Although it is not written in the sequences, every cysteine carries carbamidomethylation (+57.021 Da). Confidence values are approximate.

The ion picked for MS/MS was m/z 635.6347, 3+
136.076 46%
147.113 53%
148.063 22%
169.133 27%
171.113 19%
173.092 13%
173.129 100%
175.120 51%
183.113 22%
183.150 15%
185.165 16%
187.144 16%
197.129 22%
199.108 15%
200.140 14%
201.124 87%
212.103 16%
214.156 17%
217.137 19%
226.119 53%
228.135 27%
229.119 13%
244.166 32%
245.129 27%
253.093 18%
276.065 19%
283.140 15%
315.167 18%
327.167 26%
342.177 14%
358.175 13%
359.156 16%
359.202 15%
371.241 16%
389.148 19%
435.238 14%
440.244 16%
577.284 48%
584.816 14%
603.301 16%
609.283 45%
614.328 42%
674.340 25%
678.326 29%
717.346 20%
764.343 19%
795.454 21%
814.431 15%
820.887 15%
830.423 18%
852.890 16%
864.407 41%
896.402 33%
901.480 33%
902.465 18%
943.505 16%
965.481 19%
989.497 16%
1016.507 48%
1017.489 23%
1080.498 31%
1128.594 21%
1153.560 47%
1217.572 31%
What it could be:
- LSLN(deam)CVHDSSINELM(ox)R: 0.95
Elemental formula: C77H129N23O29S2
Calculated monoisotopic mass: 1903.8768 Da
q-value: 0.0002
Protein match: Nop domain-containing protein (nol-58, O45012)
Position in protein: 101-116
Taxon: Caenorhabditis elegans
Neutral mass: 1903.882 Da
Matched peaks:
a2 173.129
b2 201.124
y1 175.120
y10-64^2 577.284
y9-64 1016.507
y10-64 1153.560
y10^2 609.283
y5-64 614.328
y15-64^2 864.407
y15^2 896.402
y8-64 901.480
y9 1080.498
y10 1217.572
y5 678.326
b2-18 183.113
y8 965.481
internal LN(deam)C 389.148
internal SIN 315.167
y3-64 371.241
y14^2 852.890
y14-64^2 820.887
y3 435.238

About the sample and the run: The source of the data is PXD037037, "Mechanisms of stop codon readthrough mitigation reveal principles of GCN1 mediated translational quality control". The study's record names Caenorhabditis elegans and Homo sapiens. Proteins were proteolysed with trypsin. Instrument and fragmentation method: Q Exactive HF, HCD.